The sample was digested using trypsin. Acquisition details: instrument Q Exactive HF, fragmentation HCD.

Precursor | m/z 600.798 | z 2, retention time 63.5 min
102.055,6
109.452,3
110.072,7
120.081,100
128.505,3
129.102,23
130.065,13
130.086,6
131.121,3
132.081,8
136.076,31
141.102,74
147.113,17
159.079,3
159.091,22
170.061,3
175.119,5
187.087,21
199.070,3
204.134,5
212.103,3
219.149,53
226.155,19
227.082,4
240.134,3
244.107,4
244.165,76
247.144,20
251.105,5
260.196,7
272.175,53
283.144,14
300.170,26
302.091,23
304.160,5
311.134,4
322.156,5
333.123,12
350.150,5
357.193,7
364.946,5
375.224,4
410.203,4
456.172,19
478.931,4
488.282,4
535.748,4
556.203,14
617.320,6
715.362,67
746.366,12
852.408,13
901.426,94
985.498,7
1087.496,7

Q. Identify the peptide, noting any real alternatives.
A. LWGEPNEDLK
Estimated probability: 0.99

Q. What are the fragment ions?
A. 102.055 (imm(E)); 129.102 (y1-H2O); 130.086 (y1-NH3); 147.113 (y1); 159.091 (imm(W)); 260.196 (y2); 272.175 (a2); 300.170 (b2); 357.193 (b3); 375.224 (y3); 456.172 (internal PNED); 535.748 (y9-NH3++); 715.362 (y6); 901.426 (y8); 1087.496 (y9)

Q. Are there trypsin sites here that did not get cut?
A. No missed sites.

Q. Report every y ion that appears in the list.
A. y1, y2, y3, y6, y8 and y9.

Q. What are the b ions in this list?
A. b2 and b3.

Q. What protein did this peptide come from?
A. Trimethylguanosine synthase (DUF707) (At2g28310, Q56Y17), residues 103 to 112.